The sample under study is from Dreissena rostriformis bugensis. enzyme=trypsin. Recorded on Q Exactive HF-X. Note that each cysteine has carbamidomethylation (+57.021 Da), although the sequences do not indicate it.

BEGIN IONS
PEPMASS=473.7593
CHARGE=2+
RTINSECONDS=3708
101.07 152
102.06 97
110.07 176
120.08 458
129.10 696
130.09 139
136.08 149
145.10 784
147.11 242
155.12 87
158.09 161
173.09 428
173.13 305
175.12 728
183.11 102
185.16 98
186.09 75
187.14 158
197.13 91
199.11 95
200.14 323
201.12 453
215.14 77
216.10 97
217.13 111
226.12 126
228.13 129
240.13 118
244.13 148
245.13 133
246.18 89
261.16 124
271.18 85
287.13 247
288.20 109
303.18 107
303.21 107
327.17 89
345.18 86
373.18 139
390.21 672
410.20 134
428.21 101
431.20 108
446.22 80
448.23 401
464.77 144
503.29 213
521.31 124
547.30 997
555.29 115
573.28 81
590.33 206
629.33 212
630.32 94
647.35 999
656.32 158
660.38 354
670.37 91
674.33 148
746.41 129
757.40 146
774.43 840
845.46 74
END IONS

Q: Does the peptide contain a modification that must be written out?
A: No, nothing to report.

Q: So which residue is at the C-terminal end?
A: Arginine, written R.

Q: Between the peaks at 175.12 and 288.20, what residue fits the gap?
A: For a gap of 113.08, the match is leucine or isoleucine (L/I), with residue mass 113.08.

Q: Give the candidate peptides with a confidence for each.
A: TANIVCLR
Reliability: 99%

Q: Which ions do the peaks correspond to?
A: 547.30 [y(4)+]; 774.43 [y(6)+]; 145.10 [a(2)+]; 175.12 [y(1)+]; 173.09 [b(2)+]; 448.23 [y(3)+]; 660.38 [y(5)+]; 287.13 [b(3)+]; 158.09 [y(1)-NH3+]; 757.40 [y(6)-NH3+]; 288.20 [y(2)+]; 431.20 [y(3)-NH3+]; 271.18 [y(2)-NH3+]; 845.46 [y(7)+]
Probable second peptide in the scan: DIKDTTVGSLSQR (3+), giving 303.18 [y(2)+]; 390.21 [y(3)+]; 503.29 [y(4)+]; 573.28 [b(5)+]; 590.33 [y(5)+]; 647.35 [y(6)+]; 674.33 [b(6)+]